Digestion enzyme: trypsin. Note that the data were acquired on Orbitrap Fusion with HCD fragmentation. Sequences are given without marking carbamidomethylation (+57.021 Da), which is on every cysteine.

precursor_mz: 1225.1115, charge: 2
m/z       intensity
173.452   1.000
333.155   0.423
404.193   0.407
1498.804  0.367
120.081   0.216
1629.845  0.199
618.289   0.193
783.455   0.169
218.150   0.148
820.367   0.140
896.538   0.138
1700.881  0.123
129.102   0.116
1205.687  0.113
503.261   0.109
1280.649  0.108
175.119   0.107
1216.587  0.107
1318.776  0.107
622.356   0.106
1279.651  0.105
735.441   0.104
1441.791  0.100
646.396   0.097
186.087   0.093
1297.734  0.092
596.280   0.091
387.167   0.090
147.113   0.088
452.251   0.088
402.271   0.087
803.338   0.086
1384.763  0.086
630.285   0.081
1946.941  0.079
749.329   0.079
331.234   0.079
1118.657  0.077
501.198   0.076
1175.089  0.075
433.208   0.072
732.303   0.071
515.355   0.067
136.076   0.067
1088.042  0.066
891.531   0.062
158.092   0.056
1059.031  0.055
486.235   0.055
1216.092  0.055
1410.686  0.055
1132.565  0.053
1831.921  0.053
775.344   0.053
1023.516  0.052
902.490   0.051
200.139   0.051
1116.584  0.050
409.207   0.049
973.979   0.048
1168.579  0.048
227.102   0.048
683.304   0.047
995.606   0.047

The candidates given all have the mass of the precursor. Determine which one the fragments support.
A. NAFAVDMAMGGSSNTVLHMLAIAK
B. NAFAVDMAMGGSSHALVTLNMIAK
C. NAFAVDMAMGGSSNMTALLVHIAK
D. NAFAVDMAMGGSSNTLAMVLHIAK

It's A: NAFAVDMAMGGSSNTVLHMLAIAK. How many b and y ions match? 28 for A, 22 for B, 22 for C and 23 for D.

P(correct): 0.99
Peaks accounted for: 147.113 -> y1 +K, 218.150 -> y2 +A, 331.234 -> y3 +I, 402.271 -> y4 +A, 515.355 -> y5 +L, 646.396 -> y6 +M, 783.455 -> y7 +H, 896.538 -> y8 +L, 995.606 -> y9 +V, 1297.734 -> y12 +SNT, 1384.763 -> y13 +S, 1441.791 -> y14 +G, 1498.804 -> y15 +G, 1629.845 -> y16 +M, 1700.881 -> y17 +A, 1831.921 -> y18 +M, 1946.941 -> y19 +D, 973.979 -> y19++, 1023.516 -> y20++ +V, 1059.031 -> y21++ +A, 1132.565 -> y22++ +F, 186.087 -> b2 +NA, 333.155 -> b3 +F, 404.193 -> b4 +A, 503.261 -> b5 +V, 618.289 -> b6 +D, 749.329 -> b7 +M, 820.367 -> b8 +A, 129.102 -> y1-H2O, 200.139 -> y2-H2O, 387.167 -> b4-NH3, 486.235 -> b5-NH3, 732.303 -> b7-NH3, 803.338 -> b8-NH3, 158.092 -> a2, 1216.092 -> precursor-H2O++, 1216.587 -> precursor-NH3++, 433.208 -> int(FAVD), 120.081 -> imm F